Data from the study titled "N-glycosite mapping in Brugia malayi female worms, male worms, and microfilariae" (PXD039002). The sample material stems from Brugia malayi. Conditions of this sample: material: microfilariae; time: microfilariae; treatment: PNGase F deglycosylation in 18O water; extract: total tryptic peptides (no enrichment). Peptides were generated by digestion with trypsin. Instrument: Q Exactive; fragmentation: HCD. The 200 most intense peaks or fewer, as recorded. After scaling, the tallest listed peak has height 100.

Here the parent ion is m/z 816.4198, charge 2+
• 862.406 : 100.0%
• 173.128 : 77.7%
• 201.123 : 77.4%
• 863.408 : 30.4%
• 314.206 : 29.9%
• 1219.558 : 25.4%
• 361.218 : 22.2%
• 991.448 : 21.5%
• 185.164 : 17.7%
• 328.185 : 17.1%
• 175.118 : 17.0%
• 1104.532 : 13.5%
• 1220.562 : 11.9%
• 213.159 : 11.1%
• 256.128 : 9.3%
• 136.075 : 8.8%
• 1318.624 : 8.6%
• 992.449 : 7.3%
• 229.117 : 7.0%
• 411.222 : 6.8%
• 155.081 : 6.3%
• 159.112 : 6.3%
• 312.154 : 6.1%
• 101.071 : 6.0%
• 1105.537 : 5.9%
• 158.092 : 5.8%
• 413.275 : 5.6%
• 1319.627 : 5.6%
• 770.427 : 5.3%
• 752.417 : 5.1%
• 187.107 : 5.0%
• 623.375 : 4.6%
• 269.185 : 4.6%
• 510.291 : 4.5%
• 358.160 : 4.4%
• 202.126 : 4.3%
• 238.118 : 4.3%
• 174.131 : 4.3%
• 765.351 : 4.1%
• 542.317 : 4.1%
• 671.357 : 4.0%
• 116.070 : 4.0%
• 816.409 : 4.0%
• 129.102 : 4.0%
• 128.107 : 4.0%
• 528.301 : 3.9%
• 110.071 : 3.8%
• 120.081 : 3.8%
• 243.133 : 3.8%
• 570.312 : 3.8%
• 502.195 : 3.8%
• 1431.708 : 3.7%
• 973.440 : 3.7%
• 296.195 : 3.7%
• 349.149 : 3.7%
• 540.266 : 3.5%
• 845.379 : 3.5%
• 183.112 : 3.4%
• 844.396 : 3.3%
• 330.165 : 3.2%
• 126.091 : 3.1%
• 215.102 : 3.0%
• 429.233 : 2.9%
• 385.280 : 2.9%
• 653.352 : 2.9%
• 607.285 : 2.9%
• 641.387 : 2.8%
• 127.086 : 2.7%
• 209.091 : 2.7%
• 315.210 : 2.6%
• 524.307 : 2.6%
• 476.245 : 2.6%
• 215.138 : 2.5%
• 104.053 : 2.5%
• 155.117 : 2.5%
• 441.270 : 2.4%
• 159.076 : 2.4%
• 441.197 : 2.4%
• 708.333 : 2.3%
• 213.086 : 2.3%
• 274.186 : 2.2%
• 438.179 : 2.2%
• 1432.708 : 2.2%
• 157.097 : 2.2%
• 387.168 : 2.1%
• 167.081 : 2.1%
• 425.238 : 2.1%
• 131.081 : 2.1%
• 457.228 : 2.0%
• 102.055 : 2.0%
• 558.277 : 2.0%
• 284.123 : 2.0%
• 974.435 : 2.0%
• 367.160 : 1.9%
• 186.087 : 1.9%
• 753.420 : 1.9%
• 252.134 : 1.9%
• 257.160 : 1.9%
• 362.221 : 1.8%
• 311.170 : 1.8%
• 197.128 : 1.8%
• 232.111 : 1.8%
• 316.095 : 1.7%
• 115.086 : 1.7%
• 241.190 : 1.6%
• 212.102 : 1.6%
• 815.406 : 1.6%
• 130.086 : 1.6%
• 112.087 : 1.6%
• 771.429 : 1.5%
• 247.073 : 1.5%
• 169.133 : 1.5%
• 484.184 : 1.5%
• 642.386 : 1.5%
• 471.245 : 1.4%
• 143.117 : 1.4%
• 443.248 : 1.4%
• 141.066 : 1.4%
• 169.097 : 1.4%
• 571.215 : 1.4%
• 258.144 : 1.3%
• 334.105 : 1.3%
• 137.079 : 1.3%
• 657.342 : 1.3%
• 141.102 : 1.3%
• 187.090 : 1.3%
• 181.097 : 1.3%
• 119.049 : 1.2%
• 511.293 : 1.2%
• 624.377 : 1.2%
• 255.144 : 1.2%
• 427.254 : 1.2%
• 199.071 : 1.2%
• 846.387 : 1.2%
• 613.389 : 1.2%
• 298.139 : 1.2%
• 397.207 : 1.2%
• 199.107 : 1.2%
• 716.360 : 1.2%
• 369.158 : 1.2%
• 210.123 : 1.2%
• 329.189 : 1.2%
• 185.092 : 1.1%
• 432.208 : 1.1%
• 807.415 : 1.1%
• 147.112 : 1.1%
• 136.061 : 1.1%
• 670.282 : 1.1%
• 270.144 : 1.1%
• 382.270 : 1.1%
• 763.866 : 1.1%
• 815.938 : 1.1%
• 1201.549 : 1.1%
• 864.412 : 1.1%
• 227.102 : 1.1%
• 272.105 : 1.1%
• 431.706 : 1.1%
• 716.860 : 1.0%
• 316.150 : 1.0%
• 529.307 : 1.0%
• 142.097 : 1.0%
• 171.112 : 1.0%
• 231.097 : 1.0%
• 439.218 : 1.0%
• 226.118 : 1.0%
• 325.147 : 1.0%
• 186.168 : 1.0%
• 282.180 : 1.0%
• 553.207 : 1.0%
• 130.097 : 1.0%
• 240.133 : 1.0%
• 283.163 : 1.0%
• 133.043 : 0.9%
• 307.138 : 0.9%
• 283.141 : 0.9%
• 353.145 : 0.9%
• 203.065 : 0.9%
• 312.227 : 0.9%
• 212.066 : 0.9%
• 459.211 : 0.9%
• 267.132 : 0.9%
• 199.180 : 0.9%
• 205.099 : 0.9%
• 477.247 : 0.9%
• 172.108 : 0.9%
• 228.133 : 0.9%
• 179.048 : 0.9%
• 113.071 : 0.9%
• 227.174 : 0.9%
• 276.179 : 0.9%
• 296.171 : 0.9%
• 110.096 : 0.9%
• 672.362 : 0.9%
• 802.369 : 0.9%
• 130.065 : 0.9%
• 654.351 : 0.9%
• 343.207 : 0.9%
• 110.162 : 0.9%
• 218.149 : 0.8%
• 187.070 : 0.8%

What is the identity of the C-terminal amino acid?
That is arginine (R).

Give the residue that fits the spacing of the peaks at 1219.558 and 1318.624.
Peak-to-peak difference 99.066; matches valine (V), residue mass 99.068.

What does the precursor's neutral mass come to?
The expression (m/z − 1.00728) × 2 evaluates to 1630.825 Da.

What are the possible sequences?
TVLVDLEPGTMDSVR [99%]

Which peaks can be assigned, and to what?
y8 862.406
a2 173.128
b2 201.123
y8 isotope 863.408
b3 314.206
y11 1219.558
y3 361.218
y9 991.448
int VL-28 185.164
int LVD 328.185
y1 175.118
y10 1104.532
y11 isotope 1220.562
int VL 213.159
int PGT 256.128
y12 1318.624
y9 isotope 992.449
int DL 229.117
int PG 155.081
int SV-28 159.112
y10 isotope 1105.537
y1-17 158.092
b4 413.275
y12 isotope 1319.627
b7 770.427
b7-18 752.417
int SV 187.107
b6-18 623.375
b5-18 510.291
int DLE 358.160
b2 isotope 202.126
int PGT-18 238.118
a2 isotope 174.131
y7 765.351
b5 528.301
int LE 243.133
int PGTMD 502.195
y13 1431.708
y9-18 973.440
b3-18 296.195
y8-17 845.379
b2-18 183.112
y8-18 844.396
int VD 215.102
a4 385.280
y5 607.285
b6 641.387
int PG-28 127.086
int EP-18 209.091
b3 isotope 315.210
y4 476.245
int LE-28 215.138
immonium M 104.053
int LVDL 441.270
int GT 159.076
y6 708.333
y2 274.186
y13 isotope 1432.708
int PGTM 387.168
int GT-28 131.081
int VDLE 457.228
immonium E 102.055
int EPG 284.123
y9-18 isotope 974.435
b7-18 isotope 753.420
y2-17 257.160
y3 isotope 362.221
int MDS-18 316.095
immonium R-17 112.087
b7 isotope 771.429
int MD 247.073
b6 isotope 642.386
int GT-18 141.066
int SV-18 169.097
int MDS 334.105
b5-18 isotope 511.293
b6-18 isotope 624.377
int VLVD 427.254
y8-17 isotope 846.387
a6 613.389
int LEPG 397.207
int EP-28 199.107
y13^2 716.360
int LVD isotope 329.189
y8^2 isotope 432.208
parent-18^2 807.415
y11-18 1201.549
y8 2nd isotope 864.412
int EP 227.102
y8^2 431.706
y13^2 isotope 716.860
b5 isotope 529.307
int VL-28 isotope 186.168
int DS 203.065
int VLV 312.227
y4 isotope 477.247
y3-18 343.207

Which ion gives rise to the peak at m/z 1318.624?
The ion observed at m/z 1318.624 is y12. It represents the last 12 residues (VDLEPGTMDSVR), charge 1+.

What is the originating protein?
Tubulin beta chain (Bma-tbb-6, A0A0J9XTX5), residues 63 to 77.

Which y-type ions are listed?
y1, y2, y3, y4, y5, y6, y7, y8, y9, y10, y11, y12 and y13.

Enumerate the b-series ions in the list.
b2, b3, b4, b5, b6 and b7.